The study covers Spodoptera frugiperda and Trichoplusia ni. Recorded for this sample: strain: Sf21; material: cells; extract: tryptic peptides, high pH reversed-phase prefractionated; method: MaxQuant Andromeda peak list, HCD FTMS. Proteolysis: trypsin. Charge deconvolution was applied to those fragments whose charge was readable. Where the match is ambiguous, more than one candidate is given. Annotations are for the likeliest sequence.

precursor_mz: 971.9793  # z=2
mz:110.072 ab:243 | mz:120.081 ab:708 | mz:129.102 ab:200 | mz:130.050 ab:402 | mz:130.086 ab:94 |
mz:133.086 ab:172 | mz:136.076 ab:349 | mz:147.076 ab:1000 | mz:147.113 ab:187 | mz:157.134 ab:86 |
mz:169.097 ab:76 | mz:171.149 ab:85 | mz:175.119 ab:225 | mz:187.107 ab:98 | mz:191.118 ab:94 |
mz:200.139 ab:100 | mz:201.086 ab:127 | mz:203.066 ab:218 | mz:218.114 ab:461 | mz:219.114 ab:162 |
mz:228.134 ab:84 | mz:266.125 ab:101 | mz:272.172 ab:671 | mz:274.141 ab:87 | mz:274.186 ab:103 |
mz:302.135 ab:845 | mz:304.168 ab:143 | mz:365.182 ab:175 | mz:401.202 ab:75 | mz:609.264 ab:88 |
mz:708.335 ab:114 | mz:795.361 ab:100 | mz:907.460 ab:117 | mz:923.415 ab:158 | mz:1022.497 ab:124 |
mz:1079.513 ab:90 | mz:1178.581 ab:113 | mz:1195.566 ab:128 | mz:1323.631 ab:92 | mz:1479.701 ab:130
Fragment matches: 110.07 -> imm. H, 120.08 -> imm. F, 130.05 -> y1-NH3, 147.08 -> y1, 169.10 -> int. VS-H2O, 187.11 -> int. VS, 191.12 -> int. FA-CO, 200.14 -> int. NL-CO, 201.09 -> y2-NH3, 203.07 -> b2, 218.11 -> y2, 219.11 -> int. FA, 228.13 -> int. NL, 266.13 -> int. HQ, 274.14 -> a3, 302.14 -> b3, 304.17 -> int. GVF, 365.18 -> y3, 401.20 -> b4, 1195.57 -> b11, 1323.63 -> b12, 1479.70 -> b14
Peptide: SDVVSNLDDLHQVGVFAQ, probability 99%
Modifications: none; Elemental formula: C84H131N23O30; Precursor error: +0.4 ppm; Matched intensity: 64%; Bond coverage: 9 of 17; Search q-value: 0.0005; Measured neutral mass: 1941.944 Da; Termini: one end was not made by the enzyme; Residues whose order the peaks leave open: S1-D2, S5-H11, V13-G14